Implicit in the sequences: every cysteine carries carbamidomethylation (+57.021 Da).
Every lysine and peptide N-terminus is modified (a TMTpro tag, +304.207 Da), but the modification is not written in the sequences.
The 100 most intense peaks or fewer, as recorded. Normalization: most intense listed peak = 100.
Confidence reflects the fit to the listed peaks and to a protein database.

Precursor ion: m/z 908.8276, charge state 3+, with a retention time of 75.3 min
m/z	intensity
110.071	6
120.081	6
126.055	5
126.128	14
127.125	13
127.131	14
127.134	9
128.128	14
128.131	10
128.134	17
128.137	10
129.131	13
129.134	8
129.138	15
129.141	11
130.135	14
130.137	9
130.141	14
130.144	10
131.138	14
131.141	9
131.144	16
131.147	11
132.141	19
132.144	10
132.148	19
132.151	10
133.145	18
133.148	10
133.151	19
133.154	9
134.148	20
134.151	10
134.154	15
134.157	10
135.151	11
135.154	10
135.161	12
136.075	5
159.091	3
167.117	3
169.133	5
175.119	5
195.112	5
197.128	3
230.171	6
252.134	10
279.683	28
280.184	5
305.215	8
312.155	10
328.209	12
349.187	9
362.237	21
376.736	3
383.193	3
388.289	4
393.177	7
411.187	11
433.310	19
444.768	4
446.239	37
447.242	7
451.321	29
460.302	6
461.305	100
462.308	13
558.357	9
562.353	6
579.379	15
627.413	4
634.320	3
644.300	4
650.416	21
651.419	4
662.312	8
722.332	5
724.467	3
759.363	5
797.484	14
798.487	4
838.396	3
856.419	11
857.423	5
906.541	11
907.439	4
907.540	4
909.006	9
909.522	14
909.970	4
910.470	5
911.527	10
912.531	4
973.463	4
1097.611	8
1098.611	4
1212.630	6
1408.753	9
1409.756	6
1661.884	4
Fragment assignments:
y1 +K	451.321
y2 +Q	579.379
y3 +A	650.416
y4 +F	797.484
y5 +N	911.527
y6 +W	1097.611
y7 +D	1212.630
y9 +PV	1408.753
b1 +G	362.237
b2 +V	461.305
b3 +P	558.357
b7	906.541
y2-NH3	562.353
a2	433.310
int(PP-CO)	167.117
int(VP-CO)	169.133
int(PP)	195.112
int(VP)	197.128
int(PPG)	252.134
int(PVD)	312.155
int(PPPG)	349.187
int(PPSE)	411.187
int(PPPPG)	446.239
Imm-F	120.081
Imm-W	159.091
tag ion	305.215
reporter ion	126.128
reporter ion	127.125
reporter ion	127.131
reporter ion	127.134
reporter ion	128.128
reporter ion	128.131
reporter ion	128.134
reporter ion	128.137
reporter ion	129.131
reporter ion	129.134
reporter ion	129.138
reporter ion	129.141
reporter ion	130.135
reporter ion	130.137
reporter ion	130.141
reporter ion	130.144
reporter ion	131.138
reporter ion	131.141
reporter ion	131.144
reporter ion	131.147
reporter ion	132.141
reporter ion	132.144
reporter ion	132.148
reporter ion	132.151
reporter ion	133.145
reporter ion	133.148
reporter ion	133.151
reporter ion	133.154
reporter ion	134.148
reporter ion	134.151
reporter ion	134.154
reporter ion	134.157
reporter ion	135.151
reporter ion	135.154
reporter ion	135.161
int(PPPPG) isotope	447.242
b2 isotope	462.308
y3 isotope	651.419
y4 isotope	798.487
b7 isotope	907.540
y5 isotope	912.531
y6 isotope	1098.611
y9 isotope	1409.756
Candidates:
- GVPPPPGPPSEPVDWNFAQK, 99%
PTMs: only the fixed ones
Monoisotopic mass: 2723.4568 Da
Precursor mass error: +1.5 ppm
Share of listed intensity explained: 82%
Bonds covered: 12 of 19
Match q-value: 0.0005
Taxon: Homo sapiens
Observed mass: 2723.461 Da
Residues whose order the peaks leave open: P4-G7, P8-E11, P12-V13

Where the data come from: Sample: Homo sapiens. Enzymatic digestion was performed using trypsin. The technique used to fragment the peptides was HCD.